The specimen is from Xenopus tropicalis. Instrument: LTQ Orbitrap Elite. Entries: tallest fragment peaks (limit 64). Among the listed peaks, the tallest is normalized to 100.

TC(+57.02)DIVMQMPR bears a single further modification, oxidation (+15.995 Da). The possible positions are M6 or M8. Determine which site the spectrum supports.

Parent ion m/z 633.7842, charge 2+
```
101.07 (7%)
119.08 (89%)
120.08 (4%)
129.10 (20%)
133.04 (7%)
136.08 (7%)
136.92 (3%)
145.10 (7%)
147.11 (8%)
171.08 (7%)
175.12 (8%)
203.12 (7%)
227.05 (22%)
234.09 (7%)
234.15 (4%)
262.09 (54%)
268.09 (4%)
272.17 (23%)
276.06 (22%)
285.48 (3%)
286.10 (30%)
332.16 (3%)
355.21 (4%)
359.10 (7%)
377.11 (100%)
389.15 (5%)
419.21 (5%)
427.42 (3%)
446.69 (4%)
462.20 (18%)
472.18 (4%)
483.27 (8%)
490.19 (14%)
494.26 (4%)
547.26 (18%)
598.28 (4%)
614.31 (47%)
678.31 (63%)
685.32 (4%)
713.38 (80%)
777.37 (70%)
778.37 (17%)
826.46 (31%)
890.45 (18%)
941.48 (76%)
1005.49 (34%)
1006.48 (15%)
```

Take y3 at 419.21 and y4 at 547.26: this evidence fits M8 and not M6. The residue carrying it is M8: TC(+57.02)DIVMQM(+15.99)PR.

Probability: 99%
What each peak is: 175.12: y1; 272.17: y2; 419.21: y3; 547.26: y4; 678.31: y5; 777.37: y6; 890.45: y7; 1005.49: y8; 262.09: b2; 377.11: b3; 490.19: b4; 355.21: y3-64; 483.27: y4-64; 614.31: y5-64; 713.38: y6-64; 826.46: y7-64; 941.48: y8-64; 359.10: b3-18; 472.18: b4-18; 234.09: a2; 462.20: a4; 276.06: C(+57.02)D internal; 389.15: C(+57.02)DI internal; 101.07: Q immonium; 133.04: C(cam) immonium; 778.37: y6 isotope; 1006.48: y8 isotope